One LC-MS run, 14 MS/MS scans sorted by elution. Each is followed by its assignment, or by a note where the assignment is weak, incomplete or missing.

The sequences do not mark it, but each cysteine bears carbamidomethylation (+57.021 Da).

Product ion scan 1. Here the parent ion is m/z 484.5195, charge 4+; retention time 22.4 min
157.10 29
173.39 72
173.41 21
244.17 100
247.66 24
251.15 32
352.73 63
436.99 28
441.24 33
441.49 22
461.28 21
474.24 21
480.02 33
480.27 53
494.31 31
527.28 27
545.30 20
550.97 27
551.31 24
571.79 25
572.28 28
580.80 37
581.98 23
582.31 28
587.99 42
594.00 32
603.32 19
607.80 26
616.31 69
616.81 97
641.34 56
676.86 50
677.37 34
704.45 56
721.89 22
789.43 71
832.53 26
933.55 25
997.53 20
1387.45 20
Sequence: GVQTHGIHTATGAPIHIPK (good, 90%)
Protein's organism: Ferrimicrobium acidiphilum
Labelled peaks: {"157.10": "b2", "244.17": "y2", "247.66": "y4^2", "251.15": "internal IH", "352.73": "y6^2", "480.02": "precursor-H2O^4", "480.27": "precursor-NH3^4", "494.31": "y4", "571.79": "b12-H2O^2", "572.28": "b12-NH3^2", "580.80": "b12^2", "607.80": "b13-NH3^2", "616.31": "b13^2", "616.81": "b13^2 13C", "704.45": "y6", "933.55": "y9"}

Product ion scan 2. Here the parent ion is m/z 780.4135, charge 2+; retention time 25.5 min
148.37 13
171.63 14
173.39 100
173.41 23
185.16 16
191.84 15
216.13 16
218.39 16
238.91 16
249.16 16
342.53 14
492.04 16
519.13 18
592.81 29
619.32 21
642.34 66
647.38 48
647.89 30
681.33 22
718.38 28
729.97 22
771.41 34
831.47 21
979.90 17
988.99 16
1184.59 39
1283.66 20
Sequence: YIVTDHLVTGTANR (good, 90%)
Protein's organism: Ferrimicrobium acidiphilum
Labelled peaks: {"249.16": "a2", "592.81": "y11^2", "619.32": "y6", "642.34": "y12^2", "718.38": "y7", "771.41": "precursor-H2O^2", "831.47": "y8", "1184.59": "y11", "1283.66": "y12"}

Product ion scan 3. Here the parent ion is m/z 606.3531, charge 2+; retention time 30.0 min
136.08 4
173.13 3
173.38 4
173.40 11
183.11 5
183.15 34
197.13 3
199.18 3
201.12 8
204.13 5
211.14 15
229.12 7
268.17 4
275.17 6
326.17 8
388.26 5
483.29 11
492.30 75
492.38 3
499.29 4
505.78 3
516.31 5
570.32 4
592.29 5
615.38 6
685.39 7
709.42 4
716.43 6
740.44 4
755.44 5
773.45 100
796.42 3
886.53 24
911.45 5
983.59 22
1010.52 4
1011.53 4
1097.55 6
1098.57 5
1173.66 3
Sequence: LDPIGTVQIAGK (firm, 99%)
Protein's organism: Ferrimicrobium acidiphilum
Labelled peaks: {"183.15": "internal PI-CO", "201.12": "a2", "204.13": "y2", "211.14": "internal PI", "229.12": "b2", "268.17": "internal PIG", "275.17": "y3", "326.17": "b3", "388.26": "y4", "483.29": "y10-H2O^2", "492.30": "y10^2", "499.29": "y5-NH3", "516.31": "y5", "615.38": "y6", "716.43": "y7", "755.44": "y8-H2O", "773.45": "y8", "886.53": "y9", "983.59": "y10"}

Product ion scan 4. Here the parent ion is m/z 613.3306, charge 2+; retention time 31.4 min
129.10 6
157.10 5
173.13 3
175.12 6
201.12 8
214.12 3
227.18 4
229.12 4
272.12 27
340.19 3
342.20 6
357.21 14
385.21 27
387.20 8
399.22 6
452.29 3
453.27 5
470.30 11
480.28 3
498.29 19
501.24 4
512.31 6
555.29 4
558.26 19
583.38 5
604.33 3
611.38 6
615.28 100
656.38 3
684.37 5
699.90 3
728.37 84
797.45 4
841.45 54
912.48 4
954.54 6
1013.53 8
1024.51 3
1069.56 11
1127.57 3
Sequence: GVDILLGGNPDR (firm, 99%)
Protein's organism: Ferrimicrobium acidiphilum
Labelled peaks: {"129.10": "a2", "157.10": "b2", "175.12": "y1", "201.12": "internal DI-CO", "227.18": "internal IL", "229.12": "internal DI", "272.12": "b3", "342.20": "internal DIL", "357.21": "a4", "385.21": "b4", "387.20": "y3", "470.30": "a5", "480.28": "b5-H2O", "498.29": "b5", "501.24": "y4", "558.26": "y5", "583.38": "a6", "604.33": "precursor-H2O^2", "611.38": "b6", "615.28": "y6", "728.37": "y7", "841.45": "y8", "954.54": "y9", "1069.56": "y10"}

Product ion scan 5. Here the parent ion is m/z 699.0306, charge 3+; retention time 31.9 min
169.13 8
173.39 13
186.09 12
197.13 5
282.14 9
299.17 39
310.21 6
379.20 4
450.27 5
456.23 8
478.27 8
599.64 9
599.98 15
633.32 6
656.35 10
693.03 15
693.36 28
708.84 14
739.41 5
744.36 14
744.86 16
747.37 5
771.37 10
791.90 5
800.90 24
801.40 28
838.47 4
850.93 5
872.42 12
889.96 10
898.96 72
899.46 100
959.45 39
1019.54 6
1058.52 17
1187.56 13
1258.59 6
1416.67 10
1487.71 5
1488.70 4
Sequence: QGLPVLAGTAEVSTDSLSGHR (firm, 99%)
Protein's organism: Ferrimicrobium acidiphilum
Labelled peaks: {"169.13": "internal PV-CO", "186.09": "b2", "197.13": "internal PV", "282.14": "b3-NH3", "299.17": "b3", "310.21": "internal LPV", "379.20": "b4-NH3", "456.23": "y4", "478.27": "b5-NH3", "599.64": "y18^3", "599.98": "y18^3 13C", "656.35": "y6", "693.03": "precursor-H2O^3", "693.36": "precursor-H2O^3 13C", "708.84": "y14^2", "744.36": "y15^2", "744.86": "y15^2 13C", "771.37": "y7", "791.90": "y16-H2O^2", "800.90": "y16^2", "801.40": "y16^2 13C", "872.42": "y8", "889.96": "y18-H2O^2", "898.96": "y18^2", "899.46": "y18^2 13C", "959.45": "y9", "1019.54": "b11-H2O", "1058.52": "y10", "1187.56": "y11", "1258.59": "y12", "1416.67": "y14", "1487.71": "y15"}

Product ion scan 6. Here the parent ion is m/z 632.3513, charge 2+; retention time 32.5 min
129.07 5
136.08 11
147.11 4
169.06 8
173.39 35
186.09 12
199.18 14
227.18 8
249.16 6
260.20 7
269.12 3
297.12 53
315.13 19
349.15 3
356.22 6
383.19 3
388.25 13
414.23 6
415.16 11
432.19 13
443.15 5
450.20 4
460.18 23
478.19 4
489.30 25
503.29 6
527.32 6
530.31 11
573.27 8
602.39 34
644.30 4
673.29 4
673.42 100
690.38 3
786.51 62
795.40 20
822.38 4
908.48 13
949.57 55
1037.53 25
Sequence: EGQYLALTGALK (firm, 99%)
Protein's organism: Ferrimicrobium acidiphilum
Labelled peaks: {"129.07": "internal GA", "136.08": "imm Y", "147.11": "y1", "169.06": "b2-H2O", "186.09": "internal GQ", "260.20": "y2", "297.12": "b3-H2O", "315.13": "b3", "349.15": "internal GQY", "388.25": "y4", "450.20": "a4", "460.18": "b4-H2O", "478.19": "b4", "489.30": "y5", "530.31": "y10-H2O^2", "573.27": "b5-H2O", "602.39": "y6", "644.30": "b6-H2O", "673.42": "y7", "786.51": "y8", "949.57": "y9"}
Likely interfering peptide: LIELYESGAIR [z=2] - b2 227.18, b3 356.22, y5 503.29, y7 795.40, y8 908.48, y9 1037.53

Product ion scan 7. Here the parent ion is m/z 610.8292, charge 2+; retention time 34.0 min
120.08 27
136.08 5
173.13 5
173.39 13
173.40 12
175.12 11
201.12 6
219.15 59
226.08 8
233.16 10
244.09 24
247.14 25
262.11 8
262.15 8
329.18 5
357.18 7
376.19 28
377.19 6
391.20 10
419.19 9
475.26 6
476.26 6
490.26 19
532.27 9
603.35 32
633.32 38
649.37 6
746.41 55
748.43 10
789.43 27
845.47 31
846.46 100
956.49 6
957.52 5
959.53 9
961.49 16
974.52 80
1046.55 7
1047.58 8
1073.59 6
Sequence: FVEVLTLEDR (firm, 99%)
Protein's organism: Ferrimicrobium acidiphilum
Labelled peaks: {"120.08": "imm F", "175.12": "y1", "219.15": "a2", "247.14": "b2", "376.19": "b3", "419.19": "y3", "475.26": "b4", "532.27": "y4", "633.32": "y5", "746.41": "y6", "845.47": "y7", "974.52": "y8", "1046.55": "b9", "1073.59": "y9"}
Likely interfering peptide: SSSIGWLVESR [z=2] - b3 262.11, y2 262.15, y3 391.20, y4 490.26, y5 603.35, y6 789.43, y8 959.53

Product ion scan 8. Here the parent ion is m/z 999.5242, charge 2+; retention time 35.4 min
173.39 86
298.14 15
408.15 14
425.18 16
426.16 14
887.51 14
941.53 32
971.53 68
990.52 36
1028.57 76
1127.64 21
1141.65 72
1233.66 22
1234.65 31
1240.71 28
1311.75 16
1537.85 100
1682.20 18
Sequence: QSGSTPEAVISPDLTSLAPK (good, 90%)
Protein's organism: Ferrimicrobium acidiphilum
Labelled peaks: {"941.53": "y9", "990.52": "precursor-H2O^2", "1028.57": "y10", "1141.65": "y11", "1240.71": "y12", "1311.75": "y13", "1537.85": "y15"}

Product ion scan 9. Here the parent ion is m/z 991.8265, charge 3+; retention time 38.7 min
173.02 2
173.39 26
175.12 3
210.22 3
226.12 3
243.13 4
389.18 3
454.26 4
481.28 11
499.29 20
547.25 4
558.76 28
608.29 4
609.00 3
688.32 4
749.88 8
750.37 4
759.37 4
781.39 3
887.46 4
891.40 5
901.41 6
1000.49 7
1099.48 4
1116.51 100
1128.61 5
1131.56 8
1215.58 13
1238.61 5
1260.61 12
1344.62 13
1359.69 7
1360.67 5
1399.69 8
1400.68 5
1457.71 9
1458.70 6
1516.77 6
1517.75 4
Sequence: LASAGVPYQLADSGSVIEVPQNMVDQER (good, 90%)
Protein's organism: Ferrimicrobium acidiphilum
Labelled peaks: {"175.12": "y1", "226.12": "internal PQ", "243.13": "internal IE", "389.18": "y6^2", "481.28": "b6-H2O", "499.29": "b6", "558.76": "y9^2", "608.29": "y10^2", "887.46": "b9", "891.40": "y7", "1099.48": "y9-NH3", "1116.51": "y9", "1215.58": "y10", "1344.62": "y11", "1399.69": "b15-H2O", "1400.68": "b15-NH3", "1457.71": "y12", "1516.77": "b16"}

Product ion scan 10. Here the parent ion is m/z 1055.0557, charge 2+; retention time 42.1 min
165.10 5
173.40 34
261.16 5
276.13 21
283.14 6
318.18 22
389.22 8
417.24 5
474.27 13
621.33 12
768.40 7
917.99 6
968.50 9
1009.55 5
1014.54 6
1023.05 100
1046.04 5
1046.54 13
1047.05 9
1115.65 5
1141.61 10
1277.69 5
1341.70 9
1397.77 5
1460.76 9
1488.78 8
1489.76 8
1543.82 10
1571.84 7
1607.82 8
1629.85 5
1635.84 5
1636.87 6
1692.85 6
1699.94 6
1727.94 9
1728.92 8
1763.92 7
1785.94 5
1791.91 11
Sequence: FQILM[Oxidation]YRPLYFFGVGNK (firm, 99%)
Protein's organism: Ferrimicrobium acidiphilum
Labelled peaks: {"261.16": "y2", "276.13": "b2", "318.18": "y3", "389.22": "b3", "417.24": "y4", "474.27": "y5", "621.33": "y6", "768.40": "y7", "968.50": "b7", "1023.05": "precursor-CH4SO^2", "1046.04": "precursor-H2O^2", "1046.54": "precursor-NH3^2", "1141.61": "y10", "1341.70": "b10", "1460.76": "y12", "1488.78": "b11", "1571.84": "b12-CH4SO", "1607.82": "y13", "1635.84": "b12", "1692.85": "b13", "1763.92": "a14", "1791.91": "b14"}

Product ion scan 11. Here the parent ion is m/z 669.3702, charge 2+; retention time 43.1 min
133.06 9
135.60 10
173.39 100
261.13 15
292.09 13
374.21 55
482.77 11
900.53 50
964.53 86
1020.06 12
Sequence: M[Oxidation]LLPALM[Oxidation]TLFR (tentative, 60%); else anything else (tentative, 40%)
Labelled peaks: {"261.13": "b2", "374.21": "b3", "482.77": "y8^2", "900.53": "y8-CH4SO", "964.53": "y8"}

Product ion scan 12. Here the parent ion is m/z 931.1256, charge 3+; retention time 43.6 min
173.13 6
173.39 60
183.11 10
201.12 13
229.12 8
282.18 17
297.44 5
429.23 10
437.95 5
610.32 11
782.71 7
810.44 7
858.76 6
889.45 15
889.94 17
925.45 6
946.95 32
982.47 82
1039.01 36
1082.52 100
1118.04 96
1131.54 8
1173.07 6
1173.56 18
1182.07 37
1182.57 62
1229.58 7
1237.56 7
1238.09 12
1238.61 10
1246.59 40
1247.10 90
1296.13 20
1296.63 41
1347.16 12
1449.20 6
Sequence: VTVEQASIADEVCSVLMGDDVELRR (good, 90%)
Protein's organism: Ferrimicrobium acidiphilum
Labelled peaks: {"173.13": "a2", "183.11": "b2-H2O", "201.12": "b2", "229.12": "internal VE", "282.18": "b3-H2O", "429.23": "b4", "610.32": "b6-H2O", "810.44": "b8-H2O", "925.45": "precursor-NH3^3", "946.95": "y16^2", "982.47": "y17^2", "1039.01": "y18^2", "1082.52": "y19^2", "1118.04": "y20^2", "1173.07": "y21-H2O^2", "1173.56": "y21-NH3^2", "1182.07": "y21^2", "1182.57": "y21^2 13C", "1238.09": "y22-NH3^2", "1246.59": "y22^2", "1247.10": "y22^2 13C", "1296.13": "y23^2", "1296.63": "y23^2 13C"}

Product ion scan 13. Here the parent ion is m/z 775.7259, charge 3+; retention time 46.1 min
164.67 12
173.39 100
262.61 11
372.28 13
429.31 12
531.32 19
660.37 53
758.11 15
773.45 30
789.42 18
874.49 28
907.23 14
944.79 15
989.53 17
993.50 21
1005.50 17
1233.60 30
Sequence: QLLGDYVFGVDEDTLESVVAR (good, 90%)
Protein's organism: Ferrimicrobium acidiphilum
Labelled peaks: {"531.32": "y5", "660.37": "y6", "773.45": "y7", "789.42": "b7", "874.49": "y8", "989.53": "y9", "993.50": "b9", "1233.60": "y11"}

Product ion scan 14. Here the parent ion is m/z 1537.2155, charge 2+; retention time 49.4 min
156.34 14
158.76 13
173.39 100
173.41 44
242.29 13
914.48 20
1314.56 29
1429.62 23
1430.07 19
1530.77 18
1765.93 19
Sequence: DLISSVDALMLTGGGDVDPAM[Oxidation]YGETVSSEK (tentative, 55%); else anything else (tentative, 45%)
Labelled peaks: {"914.48": "b9", "1314.56": "y12", "1429.62": "y13"}

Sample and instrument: organism=Ferrimicrobium acidiphilum DSM 19497. Recorded for this sample: run type: fraction series; strain: DSM 19497; material: cells; fraction: basic reverse phase fraction 10. The protein sample was treated with trypsin for digestion. The mass spectrometer used was Orbitrap Fusion, with HCD as the fragmentation method.